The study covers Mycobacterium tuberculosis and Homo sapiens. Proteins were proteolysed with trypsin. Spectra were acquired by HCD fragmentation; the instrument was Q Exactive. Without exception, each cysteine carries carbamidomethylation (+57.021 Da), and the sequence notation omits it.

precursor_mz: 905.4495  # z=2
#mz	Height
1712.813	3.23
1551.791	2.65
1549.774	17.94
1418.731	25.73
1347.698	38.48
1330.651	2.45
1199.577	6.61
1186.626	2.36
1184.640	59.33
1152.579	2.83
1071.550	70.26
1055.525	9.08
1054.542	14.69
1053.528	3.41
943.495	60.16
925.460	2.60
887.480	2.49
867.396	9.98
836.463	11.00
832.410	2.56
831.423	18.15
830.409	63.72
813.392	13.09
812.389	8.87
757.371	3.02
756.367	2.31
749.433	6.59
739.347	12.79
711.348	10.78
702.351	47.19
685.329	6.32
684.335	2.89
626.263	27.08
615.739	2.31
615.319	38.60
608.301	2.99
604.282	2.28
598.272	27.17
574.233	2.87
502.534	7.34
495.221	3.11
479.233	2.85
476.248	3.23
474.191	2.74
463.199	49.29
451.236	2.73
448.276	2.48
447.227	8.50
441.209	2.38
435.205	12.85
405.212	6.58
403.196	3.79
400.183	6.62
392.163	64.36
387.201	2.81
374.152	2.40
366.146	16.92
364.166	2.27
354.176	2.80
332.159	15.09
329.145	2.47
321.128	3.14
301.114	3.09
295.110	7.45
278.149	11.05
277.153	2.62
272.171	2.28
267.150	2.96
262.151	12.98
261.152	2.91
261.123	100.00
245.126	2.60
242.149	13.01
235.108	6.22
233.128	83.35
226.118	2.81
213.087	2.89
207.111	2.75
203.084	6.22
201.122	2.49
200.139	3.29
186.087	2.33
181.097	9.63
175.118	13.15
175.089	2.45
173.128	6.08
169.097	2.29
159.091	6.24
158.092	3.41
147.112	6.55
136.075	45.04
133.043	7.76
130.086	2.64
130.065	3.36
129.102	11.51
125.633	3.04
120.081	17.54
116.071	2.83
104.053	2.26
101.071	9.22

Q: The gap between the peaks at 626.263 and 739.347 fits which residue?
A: Observed difference: 113.084. Matching residue: leucine or isoleucine (L/I). Residue mass: 113.084.

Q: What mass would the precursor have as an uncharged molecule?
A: 1808.884 Da, obtained as 2 × (m/z − 1.00728).

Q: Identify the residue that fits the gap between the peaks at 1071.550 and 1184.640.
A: The spacing comes out at 113.090. That corresponds to leucine or isoleucine (L/I), residue mass 113.084.

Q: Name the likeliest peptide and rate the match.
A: PYMAYLQIQSPAGQSR - confident, 99%

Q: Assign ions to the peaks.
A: 101.071: Imm-Q, 104.053: Imm-M, 136.075: Imm-Y, 158.092: y1-NH3, 169.097: int PA, 175.089: int MA-CO, 175.118: y1, 186.087: int GQ, 203.084: int MA, 207.111: int AY-CO, 226.118: int PAG, 233.128: a2, 235.108: int AY, 242.149: int LQ, 245.126: y2-NH3, 261.123: b2, 262.151: y2, 277.153: int YL, 295.110: int YM, 354.176: int PAGQ, 364.166: a3, 366.146: int YMA, 374.152: b3-H2O, 392.163: b3, 405.212: int YLQ, 435.205: a4, 441.209: int PAGQS, 447.227: y4, 463.199: b4, 476.248: int AYLQ, 479.233: int MAYL, 598.272: a5, 615.319: y6, 626.263: b5, 684.335: y7-H2O, 685.329: y7-NH3, 702.351: y7, 711.348: a6, 739.347: b6, 830.409: y8, 867.396: b7, 943.495: y9, 1071.550: y10, 1184.640: y11, 1347.698: y12, 1418.731: y13, 1549.774: y14

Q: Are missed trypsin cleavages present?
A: Zero.

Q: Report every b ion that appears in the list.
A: b2, b3, b4, b5, b6 and b7.

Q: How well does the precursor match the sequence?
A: That is an error of -1.9 ppm, since the calculated m/z is 905.4513.

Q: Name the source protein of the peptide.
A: Cathepsin G (CTSG, P08311, Homo sapiens), residues 33 to 48.